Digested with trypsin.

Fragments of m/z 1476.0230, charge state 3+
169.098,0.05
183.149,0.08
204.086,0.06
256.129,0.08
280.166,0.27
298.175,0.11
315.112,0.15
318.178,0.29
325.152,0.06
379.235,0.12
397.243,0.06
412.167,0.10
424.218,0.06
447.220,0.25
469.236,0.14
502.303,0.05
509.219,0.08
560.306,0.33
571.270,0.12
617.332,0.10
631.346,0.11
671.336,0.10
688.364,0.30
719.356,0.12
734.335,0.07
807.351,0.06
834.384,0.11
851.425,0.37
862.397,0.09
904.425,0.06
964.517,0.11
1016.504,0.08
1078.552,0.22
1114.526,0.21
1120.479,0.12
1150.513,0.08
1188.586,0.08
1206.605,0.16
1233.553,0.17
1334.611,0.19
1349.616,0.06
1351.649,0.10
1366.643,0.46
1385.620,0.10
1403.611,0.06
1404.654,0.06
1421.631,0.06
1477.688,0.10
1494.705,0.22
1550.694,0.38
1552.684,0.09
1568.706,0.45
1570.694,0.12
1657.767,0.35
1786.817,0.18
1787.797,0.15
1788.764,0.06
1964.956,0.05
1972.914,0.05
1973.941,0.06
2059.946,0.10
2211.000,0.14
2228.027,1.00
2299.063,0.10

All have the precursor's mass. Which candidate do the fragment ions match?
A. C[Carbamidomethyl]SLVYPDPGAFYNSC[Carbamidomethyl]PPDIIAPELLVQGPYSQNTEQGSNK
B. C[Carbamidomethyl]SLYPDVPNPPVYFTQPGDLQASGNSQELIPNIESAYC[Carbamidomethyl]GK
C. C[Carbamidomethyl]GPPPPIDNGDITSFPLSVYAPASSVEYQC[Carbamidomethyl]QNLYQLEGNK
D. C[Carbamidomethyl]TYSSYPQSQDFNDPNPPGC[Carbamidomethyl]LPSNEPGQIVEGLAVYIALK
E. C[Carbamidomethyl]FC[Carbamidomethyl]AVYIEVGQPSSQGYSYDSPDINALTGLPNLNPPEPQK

C, namely C[Carbamidomethyl]GPPPPIDNGDITSFPLSVYAPASSVEYQC[Carbamidomethyl]QNLYQLEGNK. Match counts for b and y ions: 0 for A, 0 for B, 28 for C, 0 for D and 1 for E.

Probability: 99%
Ion assignments:
int(AP): 169.098
int(PAS): 256.129
int(PLS-H2O): 280.166
int(PLS): 298.175
b3: 315.112
y3: 318.178
int(PLSV): 397.243
b4: 412.167
y4: 447.220
int(PPPPI): 502.303
b5: 509.219
y5: 560.306
int(PASSVE): 571.270
int(PPPPID): 617.332
int(PLSVYA): 631.346
y6-NH3: 671.336
y6: 688.364
b7: 719.356
b8: 834.384
y7: 851.425
y8: 964.517
y9: 1078.552
y19^2: 1114.526
b11: 1120.479
y10-H2O: 1188.586
y10: 1206.605
b12: 1233.553
b13: 1334.611
y11-NH3: 1349.616
y11: 1366.643
b14-H2O: 1403.611
b14: 1421.631
y12-NH3: 1477.688
y12: 1494.705
b15-H2O: 1550.694
b15: 1568.706
y13: 1657.767
y14: 1786.817
b19: 1964.956
y16: 1972.914
y17: 2059.946
y19-NH3: 2211.000
y19: 2228.027
y20: 2299.063